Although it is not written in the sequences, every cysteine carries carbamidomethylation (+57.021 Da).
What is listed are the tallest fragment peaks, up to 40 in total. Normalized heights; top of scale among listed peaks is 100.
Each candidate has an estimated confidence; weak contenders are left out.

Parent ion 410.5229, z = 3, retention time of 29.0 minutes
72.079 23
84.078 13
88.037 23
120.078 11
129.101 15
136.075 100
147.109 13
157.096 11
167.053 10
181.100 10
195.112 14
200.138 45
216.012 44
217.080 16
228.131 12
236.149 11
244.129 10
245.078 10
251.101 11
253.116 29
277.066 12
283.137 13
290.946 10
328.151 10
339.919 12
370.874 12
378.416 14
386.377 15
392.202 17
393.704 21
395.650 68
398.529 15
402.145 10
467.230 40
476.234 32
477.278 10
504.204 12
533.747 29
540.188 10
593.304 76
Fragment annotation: 477.278 y4, 476.234 y8^2, 533.747 y9^2 +D, 129.101 y1-H2O, 195.112 y3-NH3^2, 467.230 y8-H2O^2, 251.101 a2, 72.079 imm. V, 136.075 imm. Y
Best candidate: YDEMVDAMKK
ID confidence: highly likely
Not ruled out: none close
Modified residues: none
Precursor error: +0.1 ppm
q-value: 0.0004
Residues whose order the peaks leave open: E3-D6, A7-K10

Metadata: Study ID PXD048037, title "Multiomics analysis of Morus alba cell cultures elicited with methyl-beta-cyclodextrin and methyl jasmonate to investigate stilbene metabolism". Organism: Morus alba. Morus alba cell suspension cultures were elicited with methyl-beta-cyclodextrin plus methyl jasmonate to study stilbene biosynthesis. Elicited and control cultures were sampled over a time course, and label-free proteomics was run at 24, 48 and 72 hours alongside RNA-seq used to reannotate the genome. Sample conditions: material: suspension culture cells; extract: total protein, phenol extraction, tryptic digest; time: 72 h. Proteins were proteolysed with trypsin. The measurements used 6550 iFunnel Q-TOF LC/MS as the mass spectrometer and CID for fragmentation.